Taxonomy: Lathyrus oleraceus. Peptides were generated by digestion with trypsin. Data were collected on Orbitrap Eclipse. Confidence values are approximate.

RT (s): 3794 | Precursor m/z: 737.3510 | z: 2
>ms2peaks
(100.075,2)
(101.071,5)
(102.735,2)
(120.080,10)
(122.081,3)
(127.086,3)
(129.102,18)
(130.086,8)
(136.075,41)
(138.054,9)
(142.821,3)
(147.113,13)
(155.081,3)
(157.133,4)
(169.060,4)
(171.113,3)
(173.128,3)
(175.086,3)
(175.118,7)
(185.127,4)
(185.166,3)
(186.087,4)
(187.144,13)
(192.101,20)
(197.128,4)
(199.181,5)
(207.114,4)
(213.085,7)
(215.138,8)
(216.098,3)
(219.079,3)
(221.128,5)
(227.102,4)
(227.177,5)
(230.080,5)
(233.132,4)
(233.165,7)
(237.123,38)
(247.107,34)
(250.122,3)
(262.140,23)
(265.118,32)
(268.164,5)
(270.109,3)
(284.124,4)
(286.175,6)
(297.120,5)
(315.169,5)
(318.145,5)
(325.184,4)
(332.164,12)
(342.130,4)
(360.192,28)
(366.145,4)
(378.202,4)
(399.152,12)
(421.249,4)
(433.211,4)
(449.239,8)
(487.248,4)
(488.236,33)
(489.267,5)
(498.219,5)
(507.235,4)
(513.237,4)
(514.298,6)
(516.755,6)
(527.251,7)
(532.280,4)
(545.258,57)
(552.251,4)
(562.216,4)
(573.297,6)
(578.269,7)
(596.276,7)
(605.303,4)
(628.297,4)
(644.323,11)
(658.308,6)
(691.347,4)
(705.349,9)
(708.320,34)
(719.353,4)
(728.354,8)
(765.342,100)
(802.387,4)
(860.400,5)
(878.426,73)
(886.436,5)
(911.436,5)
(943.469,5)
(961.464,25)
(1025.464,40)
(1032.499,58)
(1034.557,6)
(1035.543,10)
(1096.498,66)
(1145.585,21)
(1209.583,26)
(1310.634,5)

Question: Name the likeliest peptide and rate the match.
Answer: YTIAM[+15.9949]LGYGPEDK
Match confidence: high

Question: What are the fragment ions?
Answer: 127.086 = internal GP-CO, 129.102 = y1-H2O, 130.086 = y1-NH3, 136.075 = immonium Y, 147.113 = y1, 155.081 = internal GP, 157.133 = internal IA-CO, 171.113 = internal LG, 185.127 = internal IA, 187.144 = internal TI-CO, 197.128 = internal TI-H2O, 215.138 = internal TI, 219.079 = internal AM[+15.9949], 227.102 = internal PE, 237.123 = a2, 247.107 = b2-H2O, 262.140 = y2, 265.118 = b2, 268.164 = internal TIA-H2O, 284.124 = internal GPE, 286.175 = internal TIA, 318.145 = internal YGP, 332.164 = internal IAM[+15.9949], 342.130 = internal PED, 360.192 = b3-H2O, 378.202 = b3, 399.152 = internal GPED, 433.211 = internal TIAM[+15.9949], 449.239 = b4, 488.236 = y4, 513.237 = y9++, 527.251 = y5-H2O, 532.280 = b5-CH4SO, 545.258 = y5, 578.269 = b5-H2O, 596.276 = b5, 691.347 = b6-H2O, 705.349 = prec-CH4SO++, 708.320 = y6, 765.342 = y7, 878.426 = y8, 911.436 = b8-H2O, 961.464 = y9-CH4SO, 1025.464 = y9, 1032.499 = y10-CH4SO, 1096.498 = y10, 1145.585 = y11-CH4SO, 1209.583 = y11, 1310.634 = y12

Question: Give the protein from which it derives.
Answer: Lactoylglutathione lyase (KIW84_070442, A0A9D4VGR2, Pisum sativum), residues 245 to 257.

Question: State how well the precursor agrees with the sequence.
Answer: Error +1.2 ppm vs. calculated m/z 737.3501.

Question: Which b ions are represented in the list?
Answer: b2, b3, b4 and b5.